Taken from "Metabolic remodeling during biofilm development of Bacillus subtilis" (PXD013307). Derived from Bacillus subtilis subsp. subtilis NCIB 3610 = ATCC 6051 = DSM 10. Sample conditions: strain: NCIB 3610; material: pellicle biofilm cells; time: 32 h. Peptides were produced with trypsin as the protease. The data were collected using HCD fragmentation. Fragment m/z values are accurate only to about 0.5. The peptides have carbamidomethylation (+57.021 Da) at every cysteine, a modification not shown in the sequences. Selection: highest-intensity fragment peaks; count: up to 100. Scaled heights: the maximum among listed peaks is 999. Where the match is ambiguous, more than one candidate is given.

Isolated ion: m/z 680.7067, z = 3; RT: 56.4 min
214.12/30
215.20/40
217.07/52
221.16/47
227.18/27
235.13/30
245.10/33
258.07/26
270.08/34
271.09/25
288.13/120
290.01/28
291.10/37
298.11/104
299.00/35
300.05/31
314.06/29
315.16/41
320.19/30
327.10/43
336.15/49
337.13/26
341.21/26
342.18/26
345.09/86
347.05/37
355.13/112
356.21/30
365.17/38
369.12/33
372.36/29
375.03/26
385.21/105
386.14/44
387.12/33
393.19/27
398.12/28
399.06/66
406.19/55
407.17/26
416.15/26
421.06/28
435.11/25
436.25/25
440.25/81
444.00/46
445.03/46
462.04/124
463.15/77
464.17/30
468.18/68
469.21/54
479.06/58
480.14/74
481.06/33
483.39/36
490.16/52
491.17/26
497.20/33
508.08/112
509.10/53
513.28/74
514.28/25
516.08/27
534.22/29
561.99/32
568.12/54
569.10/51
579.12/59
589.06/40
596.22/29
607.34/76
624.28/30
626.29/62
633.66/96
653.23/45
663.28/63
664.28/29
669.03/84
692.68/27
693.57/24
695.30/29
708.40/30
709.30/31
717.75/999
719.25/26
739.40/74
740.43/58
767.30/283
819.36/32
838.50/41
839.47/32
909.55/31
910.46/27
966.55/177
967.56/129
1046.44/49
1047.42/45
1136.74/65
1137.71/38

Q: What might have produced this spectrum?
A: DGDGYVPAEGIGAVLLKPLR, probability 0.90

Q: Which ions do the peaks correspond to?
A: y3 +PLR at 385.21; y4 +K at 513.28; y5 +L at 626.29; y6 +L at 739.40; y7 +V at 838.50; y8 +A at 909.55; y9 +G at 966.55; y11 +GI at 1136.74; y12 2+ +E at 633.66; y13 2+ +A at 669.03; y14 2+ +P at 717.75; y15 2+ +V at 767.30; b4 at 345.09; b5 +Y at 508.08; y2 or b3 at 288.13; y4 isotope at 514.28; y9 isotope at 967.56; y11 isotope at 1137.71

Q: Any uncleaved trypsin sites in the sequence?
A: Zero missed sites.

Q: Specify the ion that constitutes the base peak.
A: It is y14 2+ at m/z 717.75: the last 14 residues (PAEGIGAVLLKPLR), charge 2+.

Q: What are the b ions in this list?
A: b4 and b5.